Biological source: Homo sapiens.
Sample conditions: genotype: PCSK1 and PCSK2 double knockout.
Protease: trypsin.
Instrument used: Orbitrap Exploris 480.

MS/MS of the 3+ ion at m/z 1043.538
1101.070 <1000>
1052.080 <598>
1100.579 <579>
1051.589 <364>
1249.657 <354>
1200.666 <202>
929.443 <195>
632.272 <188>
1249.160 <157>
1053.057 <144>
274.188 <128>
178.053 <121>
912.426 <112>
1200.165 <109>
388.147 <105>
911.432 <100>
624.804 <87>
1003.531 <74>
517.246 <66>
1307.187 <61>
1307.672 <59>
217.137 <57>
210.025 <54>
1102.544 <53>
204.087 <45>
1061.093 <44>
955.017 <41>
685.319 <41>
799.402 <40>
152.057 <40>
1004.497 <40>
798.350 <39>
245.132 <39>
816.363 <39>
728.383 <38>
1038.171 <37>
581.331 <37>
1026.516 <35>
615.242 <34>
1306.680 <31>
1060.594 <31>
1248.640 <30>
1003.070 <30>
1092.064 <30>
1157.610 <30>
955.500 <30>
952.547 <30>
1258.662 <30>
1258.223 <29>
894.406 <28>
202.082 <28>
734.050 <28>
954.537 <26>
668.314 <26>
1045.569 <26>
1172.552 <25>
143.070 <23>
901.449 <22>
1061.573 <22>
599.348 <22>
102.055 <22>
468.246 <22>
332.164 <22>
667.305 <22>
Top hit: MISNADPSIPPPPRAPAPAPPGT(+79.97)VTQVDVR
Conf.: about even, 45%
Competing matches: MISNADPSIPPPPRAPAPAPPGTVT(+79.97)QVDVR (about even, 40%)
Localization is not certain.
Protein: Epidermal growth factor receptor kinase substrate 8 (EPS8, Q12929)
Peak annotations for the leading candidate: int. SN = 202.082 | a2 = 217.137 | b2 = 245.132 | y2 = 274.188 | b3 = 332.164 | int. SNAD = 388.147 | b5 = 517.246 | b6-17 = 615.242 | y11^2 = 624.804 | b6 = 632.272 | b14-18^2 = 728.383 | b8-18 = 798.350 | b8 = 816.363 | a9 = 901.449 | b9-18 = 911.432 | b9-17 = 912.426 | b9 = 929.443 | y19-98^2 = 954.537 | y20-98^2 = 1003.070 | y19^2 = 1003.531 | y21-98^2 = 1051.589 | y21-17^2 = 1092.064 | y21^2 = 1100.579 | b24-98^2 = 1157.610 | y24-98^2 = 1200.165 | y24-98^2+i = 1200.666 | y24^2 = 1249.160 | y24^2+i = 1249.657 | y25^2 = 1306.680 | y25^2+i = 1307.187